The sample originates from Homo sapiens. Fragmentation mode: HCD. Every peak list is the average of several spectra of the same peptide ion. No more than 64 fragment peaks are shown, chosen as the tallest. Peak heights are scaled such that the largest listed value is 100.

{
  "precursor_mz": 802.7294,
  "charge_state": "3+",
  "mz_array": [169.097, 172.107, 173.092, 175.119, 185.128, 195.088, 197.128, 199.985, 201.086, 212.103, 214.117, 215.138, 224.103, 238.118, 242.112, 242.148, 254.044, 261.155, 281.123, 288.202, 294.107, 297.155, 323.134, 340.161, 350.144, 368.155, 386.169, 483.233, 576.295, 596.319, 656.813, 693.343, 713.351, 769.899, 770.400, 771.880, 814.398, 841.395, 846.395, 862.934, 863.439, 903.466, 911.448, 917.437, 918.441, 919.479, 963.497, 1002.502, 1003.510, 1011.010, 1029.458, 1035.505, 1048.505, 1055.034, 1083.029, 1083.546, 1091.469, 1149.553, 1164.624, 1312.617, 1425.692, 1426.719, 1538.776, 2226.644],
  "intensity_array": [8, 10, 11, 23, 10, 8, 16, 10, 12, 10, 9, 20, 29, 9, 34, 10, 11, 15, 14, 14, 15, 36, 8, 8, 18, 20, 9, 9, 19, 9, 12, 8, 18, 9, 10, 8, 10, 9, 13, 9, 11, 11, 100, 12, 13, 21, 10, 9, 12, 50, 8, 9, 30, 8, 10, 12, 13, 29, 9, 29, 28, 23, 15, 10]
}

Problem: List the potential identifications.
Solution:
1. SGPGSPAQWLLYTHPTHSWQR (0.99)

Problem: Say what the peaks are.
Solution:
internal-PA	169.097
y1	175.119
internal-GPG	212.103
a3	214.117
b3-H2O	224.103
b3	242.112
b4-H2O	281.123
internal-PAQ	297.155
b5-H2O	368.155
b5	386.169
internal-PAQW	483.233
y4	576.295
internal-PAQWL	596.319
y10++	656.813
y5	713.351
y12++	769.899
y12++ isotope	770.400
y6	814.398
y13++	862.934
y13++ isotope	863.439
y7	911.448
y14-NH3++	918.441
y16-NH3++	1002.502
y16++	1011.010
y8	1048.505
y18++	1083.029
y18++ isotope	1083.546
y9	1149.553
y10	1312.617
y11	1425.692
y11 isotope	1426.719
y12	1538.776

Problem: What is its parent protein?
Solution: Sialidase-2 (NEU2, Q9Y3R4), residues 284 to 304.

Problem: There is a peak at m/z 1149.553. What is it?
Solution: m/z 1149.553 = y9; the last 9 residues (THPTHSWQR), charge 1+.

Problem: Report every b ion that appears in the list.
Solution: b3 and b5.